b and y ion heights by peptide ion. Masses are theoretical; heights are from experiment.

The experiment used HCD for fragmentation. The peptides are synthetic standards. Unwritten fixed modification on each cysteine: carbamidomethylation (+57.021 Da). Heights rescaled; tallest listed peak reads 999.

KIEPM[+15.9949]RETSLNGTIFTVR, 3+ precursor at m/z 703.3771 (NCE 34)
175.119,999 y1;
242.186,115 b2;
274.187,52 y2;
371.229,168 b3;
375.235,186 y3;
522.303,349 y4;
544.774,123 b9²⁺;
635.388,299 y5;
736.435,105 y6;
747.407,146 y13²⁺;
793.457,431 y7;
869.451,586 y15²⁺;
907.500,552 y8;
933.973,381 y16²⁺;
990.515,226 y17²⁺;
1020.584,96 y9;
1107.616,74 y10

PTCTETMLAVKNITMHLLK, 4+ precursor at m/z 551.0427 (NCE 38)
147.113,967 y1;
199.108,390 b2;
260.197,662 y2;
359.138,287 b3;
373.281,369 y3;
460.186,396 b4;
510.340,538 y4;
549.329,375 y9²⁺;
589.229,495 b5;
634.381,112 y11²⁺;
641.380,392 y5;
690.276,648 b6;
690.923,125 y12²⁺;
742.428,673 y6;
821.317,168 b7;
855.512,307 y7;
871.489,132 y15²⁺;
969.555,999 y8;
1097.650,386 y9;
1267.755,86 y11

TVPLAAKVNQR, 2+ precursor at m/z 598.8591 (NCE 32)
175.119,48 y1;
201.123,65 b2;
298.176,10 b3;
303.178,12 y2;
358.214,7 y6²⁺;
393.733,49 y7²⁺;
417.220,18 y3;
450.275,29 y8²⁺;
498.801,999 y9²⁺;
516.289,55 y4;
548.335,11 y10²⁺;
644.384,30 y5;
715.421,59 y6;
786.458,100 y7;
899.542,25 y8;
996.595,127 y9

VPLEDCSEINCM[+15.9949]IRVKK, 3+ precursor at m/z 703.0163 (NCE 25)
147.113,257 y1;
197.128,458 b2;
275.208,39 y2;
310.213,134 b3;
374.276,19 y3;
439.255,116 b4;
475.767,38 y7²⁺;
530.377,37 y4;
532.789,50 y8²⁺;
554.282,69 b5;
589.331,98 y9²⁺;
643.461,21 y5;
653.852,26 y10²⁺;
714.313,25 b6;
777.383,219 y12²⁺;
790.497,20 y6;
834.897,403 y13²⁺;
899.418,798 y14²⁺;
916.921,78 b15²⁺;
930.387,93 b8;
950.527,16 y7;
955.960,999 y15²⁺;
980.968,234 b16²⁺;
1004.487,399 y16²⁺;
1043.471,43 b9;
1064.570,47 y8;
1157.514,13 b10

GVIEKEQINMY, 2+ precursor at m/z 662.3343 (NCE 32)
157.097,519 b2;
182.081,825 y1;
270.181,459 b3;
313.122,999 y2;
392.714,79 b7²⁺;
399.224,294 b4;
427.165,142 y3;
449.256,51 b8²⁺;
506.277,70 b9²⁺;
527.319,98 b5;
540.249,31 y4;
571.797,173 b10²⁺;
584.289,16 y9²⁺;
656.361,375 b6;
668.307,26 y5;
784.420,779 b7;
897.504,579 b8;
925.445,244 y7;
1011.547,574 b9;
1054.487,273 y8;
1142.587,74 b10;
1167.571,149 y9

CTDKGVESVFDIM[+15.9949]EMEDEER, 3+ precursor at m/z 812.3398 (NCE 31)
175.119,245 y1;
262.086,59 b2;
304.162,220 y2;
377.113,41 b3;
433.204,218 y3;
439.190,209 b8²⁺;
488.724,43 b9²⁺;
505.208,56 b4;
542.700,165 y8²⁺;
548.231,325 y4;
562.229,42 b5;
599.242,66 y9²⁺;
619.772,304 b11²⁺;
661.297,235 b6;
677.274,493 y5;
730.289,53 y11²⁺;
790.340,332 b7;
808.314,616 y6;
877.372,282 b8;
937.357,999 y7;
976.440,429 b9;
1084.392,561 y8;
1123.509,114 b10;
1197.476,57 y9;
1238.536,449 b11;
1312.503,133 y10;
1459.572,42 y11

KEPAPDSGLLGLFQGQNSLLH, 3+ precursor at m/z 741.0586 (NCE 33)
156.077,797 y1;
258.145,130 b2;
269.161,504 y2;
355.198,26 b3;
356.193,21 y6²⁺;
382.245,139 y3;
391.688,36 b8²⁺;
426.235,255 b4;
448.230,87 b9²⁺;
448.733,137 y8²⁺;
469.277,206 y4;
522.267,97 y9²⁺;
533.282,226 b11²⁺;
578.809,13 y10²⁺;
583.320,423 y5;
589.824,119 b12²⁺;
638.314,185 b6;
663.359,24 b13²⁺;
663.862,21 y12²⁺;
711.378,90 y6;
768.400,999 y7;
782.368,359 b8;
895.452,470 b9;
896.458,401 y8;
898.471,60 y17²⁺;
1008.536,151 b10;
1043.527,341 y9;
1065.557,490 b11;
1156.611,31 y10;
1178.642,226 b12;
1213.632,103 y11;
1325.710,30 b13;
1326.716,35 y12

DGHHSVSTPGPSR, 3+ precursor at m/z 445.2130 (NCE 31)
175.119,90 y1;
180.106,17 y3²⁺;
257.143,681 y5²⁺;
262.151,41 y2;
267.606,53 b5²⁺;
307.666,28 y6²⁺;
310.115,28 b3;
317.141,94 b6²⁺;
359.204,171 y3;
360.657,101 b7²⁺;
411.180,45 b8²⁺;
416.225,354 y4;
447.173,76 b4;
513.278,999 y5;
534.206,132 b5;
614.326,43 y6;
633.274,131 b6;
701.358,94 y7;
720.306,75 b7

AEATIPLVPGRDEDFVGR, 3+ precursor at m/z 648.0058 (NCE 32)
175.119,13 y1;
201.087,145 b2;
232.140,2 y2;
272.124,51 b3;
331.209,2 y3;
373.172,68 b4;
478.277,78 y4;
486.256,38 b5;
574.278,85 y10²⁺;
593.304,8 y5;
623.812,26 y11²⁺;
680.354,21 y12²⁺;
722.347,18 y6;
728.881,999 y13²⁺;
785.423,73 y14²⁺;
835.947,88 y15²⁺;
871.465,125 y16²⁺;
935.987,2 y17²⁺;
1147.549,7 y10

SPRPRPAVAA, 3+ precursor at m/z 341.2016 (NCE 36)
161.092,296 y2;
297.677,300 b5²⁺;
341.193,231 b3;
346.204,267 b6²⁺;
381.722,999 b7²⁺;
431.256,251 b8²⁺;
762.437,185 b7

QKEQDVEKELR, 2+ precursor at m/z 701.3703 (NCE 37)
175.119,382 y1;
257.161,63 b2;
288.203,816 y2;
386.203,199 b3;
417.246,209 y3;
508.772,50 y8²⁺;
545.341,449 y4;
573.293,77 y9²⁺;
637.341,185 y10²⁺;
674.383,490 y5;
773.452,844 y6;
888.479,613 y7;
1016.537,546 y8;
1145.580,999 y9

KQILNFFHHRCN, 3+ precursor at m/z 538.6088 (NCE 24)
133.061,207 y1;
257.161,26 b2;
362.159,65 y5²⁺;
370.245,33 b3;
449.193,44 y3;
509.227,24 y7²⁺;
514.787,40 b8²⁺;
566.249,53 y8²⁺;
586.251,120 y4;
622.791,128 y9²⁺;
679.333,345 y10²⁺;
723.310,55 y5;
743.362,999 y11²⁺;
891.509,45 b7

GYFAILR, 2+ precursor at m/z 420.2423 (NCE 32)
175.119,235 y1;
221.092,148 b2;
288.203,121 y2;
310.200,16 y5²⁺;
368.160,54 b3;
391.732,3 y6²⁺;
401.287,343 y3;
439.198,8 b4;
472.324,739 y4;
619.393,999 y5

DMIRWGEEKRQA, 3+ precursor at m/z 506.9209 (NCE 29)
247.075,106 b2;
251.658,59 y4²⁺;
316.180,190 y5²⁺;
374.215,65 y3;
380.184,17 b6²⁺;
380.701,18 y6²⁺;
502.310,109 y4;
509.227,19 b8²⁺;
516.260,65 b4;
580.302,302 y9²⁺;
631.352,98 y5;
636.844,999 y10²⁺;
651.325,38 b10²⁺;
702.364,85 y11²⁺;
759.361,46 b6;
760.395,37 y6;
817.416,37 y7;
888.403,134 b7